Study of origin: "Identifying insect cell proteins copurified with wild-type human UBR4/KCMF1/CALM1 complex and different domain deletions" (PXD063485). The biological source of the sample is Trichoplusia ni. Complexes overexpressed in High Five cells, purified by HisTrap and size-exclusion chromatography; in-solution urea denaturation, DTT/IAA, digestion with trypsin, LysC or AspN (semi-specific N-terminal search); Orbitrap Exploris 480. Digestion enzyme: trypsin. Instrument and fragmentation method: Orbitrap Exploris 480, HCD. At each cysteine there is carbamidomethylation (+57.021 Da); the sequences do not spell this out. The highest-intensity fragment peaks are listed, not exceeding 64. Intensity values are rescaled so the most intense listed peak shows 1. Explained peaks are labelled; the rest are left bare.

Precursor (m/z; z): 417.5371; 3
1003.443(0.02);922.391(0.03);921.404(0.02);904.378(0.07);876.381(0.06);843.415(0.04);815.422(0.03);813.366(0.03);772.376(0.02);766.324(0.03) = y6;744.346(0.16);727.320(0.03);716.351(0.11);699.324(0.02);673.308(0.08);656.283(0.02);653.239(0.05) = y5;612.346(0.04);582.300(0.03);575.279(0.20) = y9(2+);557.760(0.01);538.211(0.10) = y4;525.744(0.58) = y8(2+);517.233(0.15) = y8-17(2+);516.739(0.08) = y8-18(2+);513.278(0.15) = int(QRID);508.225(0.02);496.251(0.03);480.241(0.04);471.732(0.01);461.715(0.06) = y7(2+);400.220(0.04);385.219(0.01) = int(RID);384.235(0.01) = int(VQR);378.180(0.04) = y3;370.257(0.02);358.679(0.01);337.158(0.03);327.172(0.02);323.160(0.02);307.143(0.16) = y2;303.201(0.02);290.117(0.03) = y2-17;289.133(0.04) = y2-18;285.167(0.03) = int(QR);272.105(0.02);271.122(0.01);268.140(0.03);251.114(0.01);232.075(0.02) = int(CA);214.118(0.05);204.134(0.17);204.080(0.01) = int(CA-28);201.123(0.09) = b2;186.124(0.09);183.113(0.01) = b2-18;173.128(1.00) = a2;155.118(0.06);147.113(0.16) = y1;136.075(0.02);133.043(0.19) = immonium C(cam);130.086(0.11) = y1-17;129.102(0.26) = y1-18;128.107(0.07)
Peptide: TVQRIDCACK - very strong
Monoisotopic mass: 1249.5907 Da
Error: -1.0 ppm
Explained intensity: 69%
Backbone bonds with an ion: 9 of 9
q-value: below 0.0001
From protein: Brain tumor protein-like (LOC113508404, A0A7E5X1Z5)
Protein's organism: Trichoplusia ni
Residues whose order the peaks leave open: none